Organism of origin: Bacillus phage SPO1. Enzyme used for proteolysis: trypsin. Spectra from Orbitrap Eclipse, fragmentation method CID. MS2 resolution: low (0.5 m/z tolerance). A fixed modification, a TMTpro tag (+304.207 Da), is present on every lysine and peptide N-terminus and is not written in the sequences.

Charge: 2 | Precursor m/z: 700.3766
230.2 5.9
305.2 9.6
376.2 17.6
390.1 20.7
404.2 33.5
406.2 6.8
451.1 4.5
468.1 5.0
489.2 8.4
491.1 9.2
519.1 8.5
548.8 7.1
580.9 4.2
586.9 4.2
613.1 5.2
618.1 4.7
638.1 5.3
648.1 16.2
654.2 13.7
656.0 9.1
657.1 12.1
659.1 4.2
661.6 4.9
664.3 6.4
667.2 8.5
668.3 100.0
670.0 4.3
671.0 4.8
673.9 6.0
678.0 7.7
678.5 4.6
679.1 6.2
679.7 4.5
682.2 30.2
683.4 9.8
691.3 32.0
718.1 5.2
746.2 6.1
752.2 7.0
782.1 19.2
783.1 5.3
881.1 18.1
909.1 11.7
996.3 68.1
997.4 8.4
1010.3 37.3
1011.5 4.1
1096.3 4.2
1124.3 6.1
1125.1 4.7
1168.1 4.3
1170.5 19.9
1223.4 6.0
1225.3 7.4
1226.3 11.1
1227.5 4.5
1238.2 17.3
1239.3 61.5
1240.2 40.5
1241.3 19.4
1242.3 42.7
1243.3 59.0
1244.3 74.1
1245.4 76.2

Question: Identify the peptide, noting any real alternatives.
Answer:
* VSYQVENTR (near certain)

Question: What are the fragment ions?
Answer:
376.2 → a(1)
390.1 → y(3)
404.2 → b(1)
491.1 → b(2)
519.1 → y(4)
618.1 → y(5)
654.2 → b(3)
691.3 → parent-H2O++
746.2 → y(6)
782.1 → b(4)
783.1 → b(4) iso1
881.1 → b(5)
909.1 → y(7)
996.3 → y(8)
997.4 → y(8) iso1
1010.3 → b(6)
1011.5 → b(6) iso1
1096.3 → a(7)
1124.3 → b(7)
1125.1 → b(7) iso1
1225.3 → b(8)

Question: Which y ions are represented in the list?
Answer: y3, y4, y5, y6, y7 and y8.

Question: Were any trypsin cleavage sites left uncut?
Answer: No missed sites.

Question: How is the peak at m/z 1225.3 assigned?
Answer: m/z 1225.3 is labelled b(8), which refers to the first 8 residues (VSYQVENT), charge 1+.